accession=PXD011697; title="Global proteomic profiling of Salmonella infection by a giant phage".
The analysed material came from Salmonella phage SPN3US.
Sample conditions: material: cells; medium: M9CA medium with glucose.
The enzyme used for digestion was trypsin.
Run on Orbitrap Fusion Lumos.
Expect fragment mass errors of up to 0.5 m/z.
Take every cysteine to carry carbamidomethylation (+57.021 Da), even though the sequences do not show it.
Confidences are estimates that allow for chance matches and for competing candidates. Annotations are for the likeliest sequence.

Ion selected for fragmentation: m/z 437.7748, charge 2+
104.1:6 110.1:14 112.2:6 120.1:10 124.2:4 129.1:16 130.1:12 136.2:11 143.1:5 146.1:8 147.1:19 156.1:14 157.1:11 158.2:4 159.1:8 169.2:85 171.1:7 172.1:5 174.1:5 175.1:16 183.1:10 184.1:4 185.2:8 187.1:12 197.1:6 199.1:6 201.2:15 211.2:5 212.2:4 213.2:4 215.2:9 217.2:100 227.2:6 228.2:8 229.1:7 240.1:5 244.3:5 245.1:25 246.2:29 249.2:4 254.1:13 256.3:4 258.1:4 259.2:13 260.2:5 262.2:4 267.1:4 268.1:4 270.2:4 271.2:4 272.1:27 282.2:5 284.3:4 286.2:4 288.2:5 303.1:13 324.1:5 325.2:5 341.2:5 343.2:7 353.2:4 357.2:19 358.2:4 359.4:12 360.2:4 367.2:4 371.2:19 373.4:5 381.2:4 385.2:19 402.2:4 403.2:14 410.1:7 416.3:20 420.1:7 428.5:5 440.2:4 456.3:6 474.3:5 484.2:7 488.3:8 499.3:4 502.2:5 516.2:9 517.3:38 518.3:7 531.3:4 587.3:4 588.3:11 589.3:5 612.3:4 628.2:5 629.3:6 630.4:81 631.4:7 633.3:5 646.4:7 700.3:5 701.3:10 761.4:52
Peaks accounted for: 129.1 -> y_1-H2O+, 147.1 -> y_1+, 217.2 -> a_2+, 245.1 -> b_2+, 246.2 -> y_2+, 259.2 -> y_5++, 359.4 -> y_3+, 360.2 -> y_3+ isotope, 416.3 -> y_4+, 488.3 -> a_5+, 516.2 -> b_5+, 517.3 -> y_5+, 518.3 -> y_5+ isotope, 629.3 -> b_6+, 630.4 -> y_6+, 631.4 -> y_6+ isotope, 761.4 -> y_7+
Candidate: IMITGLVK (very strong, 99%)
Mods: none
Molecular formula: C40H75N9O10S
Error: -0.8 ppm
Cleavages seen: 7 of 7
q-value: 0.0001
Observed mass: 873.535 Da
Order taken from the database: none